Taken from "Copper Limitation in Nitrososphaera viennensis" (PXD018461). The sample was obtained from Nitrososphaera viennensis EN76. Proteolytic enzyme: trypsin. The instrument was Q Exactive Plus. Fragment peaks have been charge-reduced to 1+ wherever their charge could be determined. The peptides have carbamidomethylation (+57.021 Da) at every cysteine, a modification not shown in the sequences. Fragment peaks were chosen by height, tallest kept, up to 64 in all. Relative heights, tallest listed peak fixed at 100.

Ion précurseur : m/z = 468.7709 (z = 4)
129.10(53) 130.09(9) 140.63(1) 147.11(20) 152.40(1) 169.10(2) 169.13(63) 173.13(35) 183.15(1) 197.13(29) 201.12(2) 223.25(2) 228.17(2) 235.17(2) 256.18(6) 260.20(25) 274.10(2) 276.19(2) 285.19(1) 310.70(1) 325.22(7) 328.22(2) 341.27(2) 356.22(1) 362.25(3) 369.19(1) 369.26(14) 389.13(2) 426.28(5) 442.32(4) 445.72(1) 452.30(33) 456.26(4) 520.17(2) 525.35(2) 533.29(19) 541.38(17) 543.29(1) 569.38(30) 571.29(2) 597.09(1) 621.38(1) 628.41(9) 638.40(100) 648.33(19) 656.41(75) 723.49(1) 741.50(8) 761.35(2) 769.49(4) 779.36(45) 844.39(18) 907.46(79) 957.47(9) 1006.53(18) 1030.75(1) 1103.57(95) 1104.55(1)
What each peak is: b6-H2O+ 638.40 | y10+ 1103.57 | y8+ 907.46 | b6+ 656.41 | int(PV-CO) 169.13 | y1-H2O+ 129.10 | y7+ 779.36 | int(TV-CO) 173.13 | b4-H2O+ 452.30 | b5+ 569.38 | int(PV) 197.13 | y2+ 260.20 | y1+ 147.11 | y5+ 533.29 | y9+ 1006.53 | a5+ 541.38 | b3+ 369.26 | a6+ 628.41 | y1-NH3+ 130.09 | a7+ 741.50 | int(PVK) 325.22 | b2+ 256.18 | int(PVKM) 456.26 | b7+ 769.49 | b5-H2O++ 276.19 | y7-H2O+ 761.35 | int(VK) 228.17 | a3+ 341.27 | int(PVKMD) 571.29 | int(TV) 201.12 | int(SGE) 274.10 | int(DSGE) 389.13 | b5++ 285.19 | y10-H2O++ 543.29 | y8-NH3++ 445.72
What it could be: {"RVLTVSIPVKMDSGEIK": "almost certain, 99%"}
Elemental formula: C82H146N22O25S; Mass error: -0.3 ppm; Backbone bonds with an ion: 11 of 16; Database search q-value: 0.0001; Protein match: Glutamate dehydrogenase (gdhA, A0A060HPJ2); Protein positions: 37-53; Protein's organism: Nitrososphaera viennensis; Observed mass: 1871.054 Da